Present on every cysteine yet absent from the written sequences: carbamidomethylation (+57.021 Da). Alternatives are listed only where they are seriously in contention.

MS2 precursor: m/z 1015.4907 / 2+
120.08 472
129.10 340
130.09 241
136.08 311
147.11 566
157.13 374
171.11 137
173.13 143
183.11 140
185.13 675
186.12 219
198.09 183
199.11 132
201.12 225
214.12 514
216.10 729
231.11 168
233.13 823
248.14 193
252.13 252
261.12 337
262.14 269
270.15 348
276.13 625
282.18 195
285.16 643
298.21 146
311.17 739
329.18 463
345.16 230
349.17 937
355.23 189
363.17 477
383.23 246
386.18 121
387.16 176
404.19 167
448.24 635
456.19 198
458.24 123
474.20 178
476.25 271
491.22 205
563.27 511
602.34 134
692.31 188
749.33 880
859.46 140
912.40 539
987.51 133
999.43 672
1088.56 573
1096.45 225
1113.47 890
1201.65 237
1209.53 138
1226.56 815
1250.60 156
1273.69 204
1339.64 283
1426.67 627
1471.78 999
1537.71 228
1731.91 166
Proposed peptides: {"ISQFQSLLNSYGEDVSDK": 0.99}
Modified residues: none
Monoisotopic mass: 2028.9640 Da
Precursor mass error: +1.4 ppm
Explained intensity: 62%
Bond coverage: 16 of 17
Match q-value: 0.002
Observed mass: 2028.967 Da
Annotation:
mz,ion
120.08,immonium F
129.10,y1-H2O
130.09,y1-NH3
136.08,immonium Y
147.11,y1
173.13,a2
183.11,b2-H2O
198.09,SQ-H2O internal
201.12,b2
216.10,SQ internal
248.14,QF-CO internal
262.14,y2
276.13,QF internal
311.17,b3-H2O
329.18,b3
345.16,SQF-H2O internal
349.17,y3
363.17,SQF internal
404.19,QFQ internal
448.24,y4
458.24,b4-H2O
476.25,b4
491.22,SQFQ internal
563.27,y5
692.31,y6
749.33,y7
912.40,y8
999.43,y9
1096.45,y10-NH3
1113.47,y10
1209.53,y11-NH3
1226.56,y11
1339.64,y12
1426.67,y13
1537.71,y14-NH3

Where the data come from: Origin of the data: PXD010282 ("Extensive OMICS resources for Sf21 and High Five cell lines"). Species listed for the study: Spodoptera frugiperda and Trichoplusia ni. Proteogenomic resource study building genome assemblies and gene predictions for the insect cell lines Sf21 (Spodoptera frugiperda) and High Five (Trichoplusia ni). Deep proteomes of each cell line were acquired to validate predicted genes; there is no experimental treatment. Sample conditions: strain: Sf21; material: cells; extract: tryptic peptides, high pH reversed-phase prefractionated; method: MaxQuant Andromeda peak list, HCD FTMS. Proteins were proteolysed with trypsin. Note that fragments of known charge are reported as if singly charged.